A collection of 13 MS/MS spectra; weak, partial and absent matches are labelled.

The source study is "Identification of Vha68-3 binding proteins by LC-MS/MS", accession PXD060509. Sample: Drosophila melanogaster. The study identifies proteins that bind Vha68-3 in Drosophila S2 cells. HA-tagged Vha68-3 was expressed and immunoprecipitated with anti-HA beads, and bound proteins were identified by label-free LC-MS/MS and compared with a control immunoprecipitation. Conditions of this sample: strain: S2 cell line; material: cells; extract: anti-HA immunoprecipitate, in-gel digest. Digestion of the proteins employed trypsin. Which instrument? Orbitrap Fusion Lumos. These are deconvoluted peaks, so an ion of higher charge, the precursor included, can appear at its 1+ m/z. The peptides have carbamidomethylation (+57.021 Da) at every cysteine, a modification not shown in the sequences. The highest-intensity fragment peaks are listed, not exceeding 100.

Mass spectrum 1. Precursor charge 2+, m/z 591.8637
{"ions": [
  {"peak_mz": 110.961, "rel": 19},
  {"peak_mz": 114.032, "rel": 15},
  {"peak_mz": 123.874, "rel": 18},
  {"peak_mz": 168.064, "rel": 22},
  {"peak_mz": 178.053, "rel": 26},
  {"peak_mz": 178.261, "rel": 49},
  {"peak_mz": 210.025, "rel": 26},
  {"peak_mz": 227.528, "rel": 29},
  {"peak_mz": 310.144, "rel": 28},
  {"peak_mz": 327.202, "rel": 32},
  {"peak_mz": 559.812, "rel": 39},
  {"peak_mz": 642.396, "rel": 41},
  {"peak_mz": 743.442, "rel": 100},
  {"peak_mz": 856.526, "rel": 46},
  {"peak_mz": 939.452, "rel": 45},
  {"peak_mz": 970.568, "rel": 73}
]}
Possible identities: {"VLNITGTPIVR": "high"}
Explained intensity: 48%
Fragment matches:
* 327.202 = b(3)
* 642.396 = y(6)
* 743.442 = y(7)
* 856.526 = y(8)
* 970.568 = y(9)

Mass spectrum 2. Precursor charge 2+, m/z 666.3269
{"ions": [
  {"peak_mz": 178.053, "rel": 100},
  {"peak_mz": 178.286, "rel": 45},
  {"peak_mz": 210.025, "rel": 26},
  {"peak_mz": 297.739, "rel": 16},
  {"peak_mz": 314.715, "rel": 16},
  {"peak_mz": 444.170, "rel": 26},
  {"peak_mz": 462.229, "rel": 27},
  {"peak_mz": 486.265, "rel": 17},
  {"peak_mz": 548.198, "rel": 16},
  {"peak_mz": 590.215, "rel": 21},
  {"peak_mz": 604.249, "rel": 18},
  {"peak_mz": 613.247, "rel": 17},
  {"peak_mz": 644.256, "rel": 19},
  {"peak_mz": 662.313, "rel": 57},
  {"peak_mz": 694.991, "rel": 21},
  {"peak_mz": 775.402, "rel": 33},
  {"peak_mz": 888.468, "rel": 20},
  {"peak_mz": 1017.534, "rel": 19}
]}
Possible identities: {"DAQELIAEGNSGK": "high"}
Explained intensity: 35%
Fragment matches:
* 444.170 = b(4)
* 462.229 = y(5)
* 662.313 = y(7)
* 775.402 = y(8)
* 888.468 = y(9)
* 1017.534 = y(10)

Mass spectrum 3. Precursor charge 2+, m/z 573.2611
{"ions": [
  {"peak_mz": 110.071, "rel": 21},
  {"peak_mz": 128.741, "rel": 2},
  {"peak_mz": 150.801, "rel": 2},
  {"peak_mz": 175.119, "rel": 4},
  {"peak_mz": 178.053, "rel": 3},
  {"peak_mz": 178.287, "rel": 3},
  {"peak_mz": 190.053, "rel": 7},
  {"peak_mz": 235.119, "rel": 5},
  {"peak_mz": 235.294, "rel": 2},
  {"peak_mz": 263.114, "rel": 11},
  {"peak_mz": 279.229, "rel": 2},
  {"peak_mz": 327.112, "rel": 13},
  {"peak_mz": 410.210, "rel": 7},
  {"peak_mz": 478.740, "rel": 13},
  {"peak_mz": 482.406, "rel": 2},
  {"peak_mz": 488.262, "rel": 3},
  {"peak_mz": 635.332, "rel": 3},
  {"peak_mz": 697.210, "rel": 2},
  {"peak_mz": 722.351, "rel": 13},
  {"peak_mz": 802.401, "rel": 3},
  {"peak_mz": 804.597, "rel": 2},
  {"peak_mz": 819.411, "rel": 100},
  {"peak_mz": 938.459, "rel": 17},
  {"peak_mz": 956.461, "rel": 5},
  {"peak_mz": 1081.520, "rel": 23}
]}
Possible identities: {"[Acetyl]-M[Oxidation]HPSFANAGR": "very high"}
Explained intensity: 83%
Fragment matches:
* 110.071 = imm H
* 175.119 = y(1)
* 190.053 = b(1)
* 235.119 = internal-HP
* 263.114 = b(2)-CH4SO
* 327.112 = b(2)
* 410.210 = y(8) 2+
* 478.740 = y(9) 2+
* 488.262 = y(5)
* 635.332 = y(6)
* 722.351 = y(7)
* 819.411 = y(8)
* 938.459 = y(9)-H2O
* 956.461 = y(9)

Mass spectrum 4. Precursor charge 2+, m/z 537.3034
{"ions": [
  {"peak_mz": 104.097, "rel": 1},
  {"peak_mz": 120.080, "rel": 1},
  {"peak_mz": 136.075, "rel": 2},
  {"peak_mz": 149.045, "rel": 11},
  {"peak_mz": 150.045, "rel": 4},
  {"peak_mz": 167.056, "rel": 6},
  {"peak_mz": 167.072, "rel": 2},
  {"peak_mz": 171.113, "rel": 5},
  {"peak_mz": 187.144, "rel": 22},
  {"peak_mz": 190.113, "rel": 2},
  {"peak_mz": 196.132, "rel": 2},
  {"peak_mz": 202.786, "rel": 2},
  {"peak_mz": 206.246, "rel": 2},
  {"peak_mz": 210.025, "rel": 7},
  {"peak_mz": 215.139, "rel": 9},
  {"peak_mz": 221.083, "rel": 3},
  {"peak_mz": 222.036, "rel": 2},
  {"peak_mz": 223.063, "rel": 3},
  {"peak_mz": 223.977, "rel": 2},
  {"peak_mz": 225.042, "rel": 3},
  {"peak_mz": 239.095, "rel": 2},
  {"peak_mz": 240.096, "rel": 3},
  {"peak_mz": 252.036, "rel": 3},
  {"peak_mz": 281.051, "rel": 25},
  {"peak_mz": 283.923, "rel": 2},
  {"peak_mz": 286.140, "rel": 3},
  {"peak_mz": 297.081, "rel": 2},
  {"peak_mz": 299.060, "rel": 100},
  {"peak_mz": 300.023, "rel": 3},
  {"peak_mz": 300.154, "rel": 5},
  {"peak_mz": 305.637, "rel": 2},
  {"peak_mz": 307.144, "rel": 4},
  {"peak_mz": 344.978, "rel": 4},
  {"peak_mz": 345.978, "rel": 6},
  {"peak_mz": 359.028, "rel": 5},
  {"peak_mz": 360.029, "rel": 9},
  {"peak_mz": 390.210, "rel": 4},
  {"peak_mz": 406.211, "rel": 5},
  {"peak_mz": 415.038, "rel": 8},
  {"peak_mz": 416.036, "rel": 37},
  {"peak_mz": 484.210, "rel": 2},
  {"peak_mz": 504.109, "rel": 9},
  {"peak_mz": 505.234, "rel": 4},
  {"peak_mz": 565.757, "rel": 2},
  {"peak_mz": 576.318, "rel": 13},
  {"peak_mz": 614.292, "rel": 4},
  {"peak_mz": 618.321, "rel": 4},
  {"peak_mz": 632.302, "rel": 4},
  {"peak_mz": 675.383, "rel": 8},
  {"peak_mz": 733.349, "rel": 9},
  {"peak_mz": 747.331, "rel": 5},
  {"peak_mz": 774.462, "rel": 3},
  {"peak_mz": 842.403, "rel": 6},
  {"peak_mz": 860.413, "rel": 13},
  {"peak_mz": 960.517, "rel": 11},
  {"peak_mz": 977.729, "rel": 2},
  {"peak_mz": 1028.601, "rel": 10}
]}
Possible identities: {"IGEVVGIVCK": "high"}
Explained intensity: 12%
Fragment matches:
* 171.113 = b(2)
* 300.154 = b(3)
* 307.144 = y(2)
* 406.211 = y(3)
* 576.318 = y(5)
* 675.383 = y(6)
* 774.462 = y(7)
* 960.517 = y(9)

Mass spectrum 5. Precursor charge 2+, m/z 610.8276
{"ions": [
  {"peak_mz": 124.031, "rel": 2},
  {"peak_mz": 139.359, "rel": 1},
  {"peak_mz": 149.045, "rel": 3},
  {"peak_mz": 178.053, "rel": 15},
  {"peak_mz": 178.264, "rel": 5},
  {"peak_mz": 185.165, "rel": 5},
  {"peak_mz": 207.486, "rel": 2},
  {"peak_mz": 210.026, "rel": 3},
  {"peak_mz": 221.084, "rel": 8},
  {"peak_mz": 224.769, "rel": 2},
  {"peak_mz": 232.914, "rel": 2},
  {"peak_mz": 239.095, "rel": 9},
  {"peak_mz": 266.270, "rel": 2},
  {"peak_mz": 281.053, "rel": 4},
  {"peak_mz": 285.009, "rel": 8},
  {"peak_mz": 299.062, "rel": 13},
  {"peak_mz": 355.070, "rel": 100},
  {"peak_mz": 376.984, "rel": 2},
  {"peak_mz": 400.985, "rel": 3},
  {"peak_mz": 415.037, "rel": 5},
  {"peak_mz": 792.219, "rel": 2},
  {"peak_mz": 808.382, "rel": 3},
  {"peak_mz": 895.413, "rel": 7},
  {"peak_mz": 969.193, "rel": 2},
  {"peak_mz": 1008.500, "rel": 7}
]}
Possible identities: {"VIISGSSDSTVR": "high"}
Explained intensity: 10%
Fragment matches:
* 185.165 = a(2)
* 808.382 = y(8)
* 895.413 = y(9)
* 1008.500 = y(10)

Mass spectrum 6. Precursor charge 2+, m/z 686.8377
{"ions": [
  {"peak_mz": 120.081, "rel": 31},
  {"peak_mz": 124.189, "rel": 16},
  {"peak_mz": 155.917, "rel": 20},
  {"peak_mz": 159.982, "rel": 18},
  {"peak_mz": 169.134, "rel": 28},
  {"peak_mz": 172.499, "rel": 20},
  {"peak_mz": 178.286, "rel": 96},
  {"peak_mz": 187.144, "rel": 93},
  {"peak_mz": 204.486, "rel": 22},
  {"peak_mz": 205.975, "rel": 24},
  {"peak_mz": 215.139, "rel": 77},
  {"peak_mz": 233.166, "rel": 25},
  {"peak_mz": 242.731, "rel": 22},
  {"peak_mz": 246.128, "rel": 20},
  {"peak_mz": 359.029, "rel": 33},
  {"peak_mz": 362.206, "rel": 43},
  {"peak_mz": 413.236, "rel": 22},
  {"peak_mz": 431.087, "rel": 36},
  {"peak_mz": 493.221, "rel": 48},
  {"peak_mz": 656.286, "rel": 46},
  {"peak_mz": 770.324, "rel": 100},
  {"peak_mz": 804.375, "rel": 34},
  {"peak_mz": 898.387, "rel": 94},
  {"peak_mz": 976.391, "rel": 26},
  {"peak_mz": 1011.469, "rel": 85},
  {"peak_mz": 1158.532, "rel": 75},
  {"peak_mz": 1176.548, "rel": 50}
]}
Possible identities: {"TLFLQNYACSR": "very high"}
Explained intensity: 58%
Fragment matches:
* 120.081 = imm F
* 187.144 = a(2)
* 215.139 = b(2)
* 362.206 = b(3)
* 493.221 = y(4)
* 656.286 = y(5)
* 770.324 = y(6)
* 898.387 = y(7)
* 1011.469 = y(8)
* 1158.532 = y(9)

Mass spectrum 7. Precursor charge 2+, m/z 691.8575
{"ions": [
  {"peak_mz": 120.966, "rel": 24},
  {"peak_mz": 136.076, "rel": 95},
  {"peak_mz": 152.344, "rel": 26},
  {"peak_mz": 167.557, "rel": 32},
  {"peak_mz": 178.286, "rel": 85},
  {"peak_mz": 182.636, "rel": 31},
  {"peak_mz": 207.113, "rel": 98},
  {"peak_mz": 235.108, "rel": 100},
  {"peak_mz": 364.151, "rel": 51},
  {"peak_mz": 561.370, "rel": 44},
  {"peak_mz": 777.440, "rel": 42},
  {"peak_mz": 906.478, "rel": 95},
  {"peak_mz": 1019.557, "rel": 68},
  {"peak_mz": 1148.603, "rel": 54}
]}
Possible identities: {"YAELESESLTLK": "high"}
Explained intensity: 77%
Fragment matches:
* 136.076 = imm Y
* 207.113 = a(2)
* 235.108 = b(2)
* 364.151 = b(3)
* 561.370 = y(5)
* 777.440 = y(7)
* 906.478 = y(8)
* 1019.557 = y(9)
* 1148.603 = y(10)

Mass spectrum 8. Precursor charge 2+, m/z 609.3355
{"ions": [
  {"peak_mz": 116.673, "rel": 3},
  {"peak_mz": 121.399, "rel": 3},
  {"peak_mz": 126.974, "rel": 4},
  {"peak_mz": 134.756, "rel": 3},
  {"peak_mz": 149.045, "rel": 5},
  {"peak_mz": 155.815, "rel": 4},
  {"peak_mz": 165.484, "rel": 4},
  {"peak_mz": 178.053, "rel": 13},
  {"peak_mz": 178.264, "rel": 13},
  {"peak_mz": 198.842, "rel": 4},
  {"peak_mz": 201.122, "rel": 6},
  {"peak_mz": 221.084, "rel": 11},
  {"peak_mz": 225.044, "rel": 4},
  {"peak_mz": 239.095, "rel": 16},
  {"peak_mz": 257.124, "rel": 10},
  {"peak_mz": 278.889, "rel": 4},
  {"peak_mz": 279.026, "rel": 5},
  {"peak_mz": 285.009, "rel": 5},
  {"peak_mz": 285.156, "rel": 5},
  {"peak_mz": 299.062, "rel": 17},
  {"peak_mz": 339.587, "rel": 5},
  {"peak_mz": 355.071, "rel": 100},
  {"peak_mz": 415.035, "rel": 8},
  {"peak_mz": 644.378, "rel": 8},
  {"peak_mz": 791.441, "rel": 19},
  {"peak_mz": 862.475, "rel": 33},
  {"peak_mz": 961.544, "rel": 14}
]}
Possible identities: {"AGQVAFLEQVR": "high"}
Explained intensity: 28%
Fragment matches:
* 257.124 = b(3)
* 285.156 = internal-GQV
* 644.378 = y(5)
* 791.441 = y(6)
* 862.475 = y(7)
* 961.544 = y(8)

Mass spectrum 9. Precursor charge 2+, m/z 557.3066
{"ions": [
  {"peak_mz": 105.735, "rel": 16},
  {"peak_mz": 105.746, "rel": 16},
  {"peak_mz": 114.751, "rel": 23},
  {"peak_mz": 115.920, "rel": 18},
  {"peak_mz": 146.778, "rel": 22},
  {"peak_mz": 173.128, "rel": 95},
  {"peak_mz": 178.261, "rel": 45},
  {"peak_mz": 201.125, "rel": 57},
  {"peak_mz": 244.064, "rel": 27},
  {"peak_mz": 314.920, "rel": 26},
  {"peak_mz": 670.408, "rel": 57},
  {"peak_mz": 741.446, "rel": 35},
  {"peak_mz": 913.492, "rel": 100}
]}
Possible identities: {"SLGDAWVIPR": "high"}
Explained intensity: 64%
Fragment matches:
* 173.128 = a(2)
* 201.125 = b(2)
* 670.408 = y(5)
* 741.446 = y(6)
* 913.492 = y(8)

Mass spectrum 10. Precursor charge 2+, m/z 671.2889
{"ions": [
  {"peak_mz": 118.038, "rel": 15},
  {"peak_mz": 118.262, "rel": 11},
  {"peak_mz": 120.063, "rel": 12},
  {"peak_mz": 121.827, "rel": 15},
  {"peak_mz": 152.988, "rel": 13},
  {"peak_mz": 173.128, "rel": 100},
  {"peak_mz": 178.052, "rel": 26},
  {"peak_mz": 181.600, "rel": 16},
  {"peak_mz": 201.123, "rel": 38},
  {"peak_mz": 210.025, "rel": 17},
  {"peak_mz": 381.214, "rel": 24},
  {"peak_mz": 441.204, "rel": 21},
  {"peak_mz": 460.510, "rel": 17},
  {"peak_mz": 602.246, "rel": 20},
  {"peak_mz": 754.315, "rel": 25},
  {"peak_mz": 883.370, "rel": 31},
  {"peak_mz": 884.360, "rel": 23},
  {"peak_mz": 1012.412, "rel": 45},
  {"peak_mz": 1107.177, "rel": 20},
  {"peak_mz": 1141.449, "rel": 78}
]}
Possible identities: {"SLEEEDEESFK": "very high"}
Explained intensity: 64%
Fragment matches:
* 173.128 = a(2)
* 201.123 = b(2)
* 381.214 = y(3)
* 441.204 = b(4)-H2O
* 754.315 = y(6)
* 883.370 = y(7)
* 1012.412 = y(8)
* 1141.449 = y(9)

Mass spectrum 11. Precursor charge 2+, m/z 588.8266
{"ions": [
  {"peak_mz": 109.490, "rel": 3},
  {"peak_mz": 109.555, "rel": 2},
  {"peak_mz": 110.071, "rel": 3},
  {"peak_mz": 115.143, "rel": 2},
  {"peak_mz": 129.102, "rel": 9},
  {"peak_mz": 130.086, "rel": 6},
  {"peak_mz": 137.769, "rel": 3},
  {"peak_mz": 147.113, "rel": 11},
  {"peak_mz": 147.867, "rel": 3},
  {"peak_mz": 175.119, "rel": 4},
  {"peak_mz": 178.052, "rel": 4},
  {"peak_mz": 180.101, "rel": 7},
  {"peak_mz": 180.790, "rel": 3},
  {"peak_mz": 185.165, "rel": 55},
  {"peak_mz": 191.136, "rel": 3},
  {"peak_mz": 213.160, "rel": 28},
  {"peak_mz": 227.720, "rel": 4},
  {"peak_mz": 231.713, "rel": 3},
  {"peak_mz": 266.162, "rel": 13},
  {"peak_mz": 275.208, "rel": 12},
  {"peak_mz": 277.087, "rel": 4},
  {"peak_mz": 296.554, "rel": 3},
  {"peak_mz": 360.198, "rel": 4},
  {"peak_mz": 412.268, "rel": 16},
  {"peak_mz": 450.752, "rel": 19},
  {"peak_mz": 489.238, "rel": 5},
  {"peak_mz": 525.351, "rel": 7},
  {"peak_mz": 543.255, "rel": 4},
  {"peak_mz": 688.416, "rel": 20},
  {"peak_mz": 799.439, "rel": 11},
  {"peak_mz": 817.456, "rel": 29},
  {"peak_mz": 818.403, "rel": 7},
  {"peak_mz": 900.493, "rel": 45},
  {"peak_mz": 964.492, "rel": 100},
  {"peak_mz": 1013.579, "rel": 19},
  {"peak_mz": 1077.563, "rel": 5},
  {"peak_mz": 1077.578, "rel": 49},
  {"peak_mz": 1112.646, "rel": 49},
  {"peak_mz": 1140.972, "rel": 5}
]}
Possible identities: {"VLM[Oxidation]EYIHKK": "very high"}
Explained intensity: 78%
Fragment matches:
* 110.071 = imm H
* 129.102 = y(1)-H2O
* 130.086 = y(1)-NH3
* 147.113 = y(1)
* 185.165 = a(2)
* 213.160 = b(2)
* 266.162 = internal-HK
* 275.208 = y(2)
* 277.087 = internal-M[Oxidation]E
* 360.198 = b(3)
* 412.268 = y(3)
* 489.238 = b(4)
* 525.351 = y(4)
* 543.255 = internal-EYIH
* 688.416 = y(5)
* 799.439 = y(6)-H2O
* 817.456 = y(6)
* 900.493 = y(7)-CH4SO
* 964.492 = y(7)
* 1013.579 = y(8)-CH4SO
* 1077.578 = y(8)

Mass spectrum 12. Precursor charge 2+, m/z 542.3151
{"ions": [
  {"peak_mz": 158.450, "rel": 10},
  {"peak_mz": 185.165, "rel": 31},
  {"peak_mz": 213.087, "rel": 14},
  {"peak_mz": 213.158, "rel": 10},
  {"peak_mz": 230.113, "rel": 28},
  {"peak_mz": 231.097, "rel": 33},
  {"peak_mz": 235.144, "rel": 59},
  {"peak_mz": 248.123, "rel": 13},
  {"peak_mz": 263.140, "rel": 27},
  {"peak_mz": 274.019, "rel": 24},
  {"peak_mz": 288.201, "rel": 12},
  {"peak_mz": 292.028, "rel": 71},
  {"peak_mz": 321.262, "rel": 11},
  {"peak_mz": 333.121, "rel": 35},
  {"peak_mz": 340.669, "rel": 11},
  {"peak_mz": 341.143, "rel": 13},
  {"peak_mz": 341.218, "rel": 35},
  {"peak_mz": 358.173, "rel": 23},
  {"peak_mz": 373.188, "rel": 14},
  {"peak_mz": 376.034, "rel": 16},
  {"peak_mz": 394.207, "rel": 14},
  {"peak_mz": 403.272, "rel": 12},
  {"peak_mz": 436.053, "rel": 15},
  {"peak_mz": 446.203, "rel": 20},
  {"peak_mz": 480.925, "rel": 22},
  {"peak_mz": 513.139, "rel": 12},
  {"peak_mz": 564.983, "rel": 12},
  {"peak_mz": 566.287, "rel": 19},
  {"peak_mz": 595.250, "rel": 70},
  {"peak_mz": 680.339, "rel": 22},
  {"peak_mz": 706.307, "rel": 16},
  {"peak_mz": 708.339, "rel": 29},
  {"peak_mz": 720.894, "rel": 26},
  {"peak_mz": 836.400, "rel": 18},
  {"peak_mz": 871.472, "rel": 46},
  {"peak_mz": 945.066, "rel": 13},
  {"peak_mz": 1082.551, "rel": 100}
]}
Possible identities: {"VLCVSALPPK": "high"}
Explained intensity: 14%
Fragment matches:
* 185.165 = a(2)
* 213.158 = b(2)
* 341.218 = y(3)
* 373.188 = b(3)
* 871.472 = y(8)

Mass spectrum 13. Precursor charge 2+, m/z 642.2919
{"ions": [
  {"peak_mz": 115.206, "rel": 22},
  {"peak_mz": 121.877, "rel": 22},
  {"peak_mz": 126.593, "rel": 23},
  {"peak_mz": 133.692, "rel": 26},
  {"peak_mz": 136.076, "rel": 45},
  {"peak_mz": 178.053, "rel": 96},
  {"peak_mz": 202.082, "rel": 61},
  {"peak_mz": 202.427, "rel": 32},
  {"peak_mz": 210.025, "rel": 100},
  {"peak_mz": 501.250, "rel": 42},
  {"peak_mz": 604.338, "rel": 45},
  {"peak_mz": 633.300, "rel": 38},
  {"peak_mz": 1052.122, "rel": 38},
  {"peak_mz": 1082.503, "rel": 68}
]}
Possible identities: {"SNSDEFTIDQK": "low"}
Fragment matches:
* 202.082 = b(2)
* 604.338 = y(5)
* 1082.503 = y(9)